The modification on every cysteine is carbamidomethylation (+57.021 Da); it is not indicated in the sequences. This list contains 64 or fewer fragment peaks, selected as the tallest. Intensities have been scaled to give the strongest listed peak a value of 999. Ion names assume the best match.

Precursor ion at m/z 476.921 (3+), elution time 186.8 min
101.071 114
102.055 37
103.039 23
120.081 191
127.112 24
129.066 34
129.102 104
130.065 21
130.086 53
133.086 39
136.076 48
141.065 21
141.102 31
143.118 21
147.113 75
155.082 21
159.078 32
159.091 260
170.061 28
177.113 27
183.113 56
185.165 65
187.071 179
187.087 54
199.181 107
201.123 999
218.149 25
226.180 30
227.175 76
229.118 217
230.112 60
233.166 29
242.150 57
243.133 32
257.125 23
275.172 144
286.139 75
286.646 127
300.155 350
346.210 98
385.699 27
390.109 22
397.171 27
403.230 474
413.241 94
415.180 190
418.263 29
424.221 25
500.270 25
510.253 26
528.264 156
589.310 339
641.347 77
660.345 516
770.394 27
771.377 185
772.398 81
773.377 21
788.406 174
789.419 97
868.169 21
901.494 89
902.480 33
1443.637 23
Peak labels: 147.113 y1 +K, 218.149 y2 +A, 275.172 y3 +G, 346.210 y4 +A, 403.230 y5 +G, 589.310 y6 +W, 660.345 y7 +A, 788.406 y8 +Q, 901.494 y9 +L, 229.118 b2 +DL, 286.139 b3 +G, 415.180 b4 +E, 528.264 b5 +L, 641.347 b6 +L, 129.102 y1-H2O, 130.086 y1-NH3, 286.646 y6-NH3 2+, 771.377 y8-NH3, 397.171 b4-H2O, 510.253 b5-H2O, 201.123 a2, 500.270 a5, 129.066 internal GA, 159.078 internal GE-CO, 187.071 internal GE, 199.181 internal LL-CO, 227.175 internal LL, 242.150 internal LQ, 243.133 internal EL, 257.125 internal GAGA, 300.155 internal LGE, 413.241 internal LGEL, 101.071 imm(Q), 102.055 imm(E), 159.091 imm(W)
First choice: DLGELLQAWGAGAK
Confidence: confident
Other possibilities: -
Formula: C64H101N17O20
Theoretical neutral mass: 1427.7409 Da
Bonds covered: 12 of 13
From protein: Coiled-coil domain-containing protein 22 (CCDC22, O60826)
Residues: 271-284
Neutral mass: 1427.741 Da

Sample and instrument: Taxon: Homo sapiens. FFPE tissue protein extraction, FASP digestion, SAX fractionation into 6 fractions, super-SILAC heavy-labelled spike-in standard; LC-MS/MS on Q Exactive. Sample details: material: prostate tissue, FFPE radical prostatectomy; extract: whole cell protein extract, FASP digest; method: super-SILAC spike-in, SAX fractionation, Q Exactive. Digestion was done with trypsin. Fragmentation by HCD.